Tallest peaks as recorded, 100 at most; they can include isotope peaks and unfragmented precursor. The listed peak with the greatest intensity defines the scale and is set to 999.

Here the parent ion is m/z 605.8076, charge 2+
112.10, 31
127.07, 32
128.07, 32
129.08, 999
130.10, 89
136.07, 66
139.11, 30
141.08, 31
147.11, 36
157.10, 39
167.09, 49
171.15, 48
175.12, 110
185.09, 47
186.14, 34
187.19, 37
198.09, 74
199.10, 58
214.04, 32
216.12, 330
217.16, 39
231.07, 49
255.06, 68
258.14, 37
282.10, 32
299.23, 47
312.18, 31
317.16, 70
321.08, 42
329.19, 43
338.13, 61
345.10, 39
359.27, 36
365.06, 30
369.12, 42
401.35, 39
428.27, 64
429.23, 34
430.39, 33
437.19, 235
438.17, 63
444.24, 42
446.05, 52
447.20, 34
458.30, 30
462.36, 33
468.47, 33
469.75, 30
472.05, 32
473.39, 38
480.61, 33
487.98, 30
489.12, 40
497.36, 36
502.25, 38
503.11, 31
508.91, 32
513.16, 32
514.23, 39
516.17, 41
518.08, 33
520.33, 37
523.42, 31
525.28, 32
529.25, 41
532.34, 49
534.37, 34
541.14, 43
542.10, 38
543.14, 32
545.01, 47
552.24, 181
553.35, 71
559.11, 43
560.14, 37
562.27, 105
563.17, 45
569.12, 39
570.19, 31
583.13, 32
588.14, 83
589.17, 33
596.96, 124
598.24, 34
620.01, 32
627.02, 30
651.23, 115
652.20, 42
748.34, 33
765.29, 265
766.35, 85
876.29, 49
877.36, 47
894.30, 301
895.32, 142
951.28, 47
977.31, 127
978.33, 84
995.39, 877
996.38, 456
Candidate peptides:
1. SKTENVDVYR | 0.99
Modifications: none
Mass error: +1.4 ppm
Intensity explained: 48%
Source protein: P-type sodium-transporting ATPase4 (PBANKA_0610400, A0A509AJJ3)
Order taken from the database: none
Marked peaks:
175.12	y1
338.13	y2
437.19	y3
552.24	y4
651.23	y5
765.29	y6
894.30	y7
995.39	y8
562.27	y9^2+
216.12	b2
317.16	b3
157.10	y1-H2O
748.34	y6-NH3
198.09	b2-H2O
596.96	parent-H2O^2+
136.07	immonium Y
438.17	y3 isotope
553.35	y4 isotope
652.20	y5 isotope
766.35	y6 isotope
895.32	y7 isotope
996.38	y8 isotope

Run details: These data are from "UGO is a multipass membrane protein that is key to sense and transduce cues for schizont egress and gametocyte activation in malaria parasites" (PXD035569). The origin of the sample is Plasmodium berghei ANKA. Recorded for this sample: strain: ANKA; material: purified gametocytes; extract: co-immunoprecipitation, on-bead trypsin digest. The peptides result from digestion with trypsin. Data acquired on Orbitrap Fusion Lumos. Fragment m/z values are accurate only to about 0.5.